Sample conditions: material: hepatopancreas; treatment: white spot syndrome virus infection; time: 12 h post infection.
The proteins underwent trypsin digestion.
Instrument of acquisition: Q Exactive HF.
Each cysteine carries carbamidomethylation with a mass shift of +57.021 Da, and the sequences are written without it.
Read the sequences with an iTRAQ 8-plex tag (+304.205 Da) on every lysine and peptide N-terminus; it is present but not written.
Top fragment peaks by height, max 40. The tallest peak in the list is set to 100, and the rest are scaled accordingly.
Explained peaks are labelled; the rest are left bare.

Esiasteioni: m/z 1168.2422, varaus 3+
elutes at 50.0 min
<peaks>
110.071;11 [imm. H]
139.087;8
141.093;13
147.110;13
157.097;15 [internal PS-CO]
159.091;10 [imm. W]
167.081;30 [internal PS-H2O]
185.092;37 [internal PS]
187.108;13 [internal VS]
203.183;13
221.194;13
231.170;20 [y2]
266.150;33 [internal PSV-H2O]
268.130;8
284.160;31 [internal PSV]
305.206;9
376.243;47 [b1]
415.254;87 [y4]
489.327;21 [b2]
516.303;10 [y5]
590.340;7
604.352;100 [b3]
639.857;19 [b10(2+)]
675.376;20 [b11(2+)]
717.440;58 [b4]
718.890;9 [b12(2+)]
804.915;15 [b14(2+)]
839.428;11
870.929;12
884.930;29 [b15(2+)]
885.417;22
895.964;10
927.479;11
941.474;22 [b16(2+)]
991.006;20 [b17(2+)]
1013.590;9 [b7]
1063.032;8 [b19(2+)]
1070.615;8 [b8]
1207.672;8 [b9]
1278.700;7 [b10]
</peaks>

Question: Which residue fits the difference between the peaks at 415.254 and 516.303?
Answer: The residue mass of threonine (T) is 101.048, which matches the gap of 101.049.

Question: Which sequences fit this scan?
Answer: AIDIPAQGHAASGDCIVSGWGTTSEGGSTPSVL (confidence 99%)

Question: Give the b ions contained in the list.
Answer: b1, b2, b3, b4, b7, b8, b9, b10, b11, b12, b14, b15, b16, b17 and b19.

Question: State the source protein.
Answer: Trypsin (C7M84_012957, A0A3R7M720), residues 144 to 176; it is shared, with other genes numbering 5.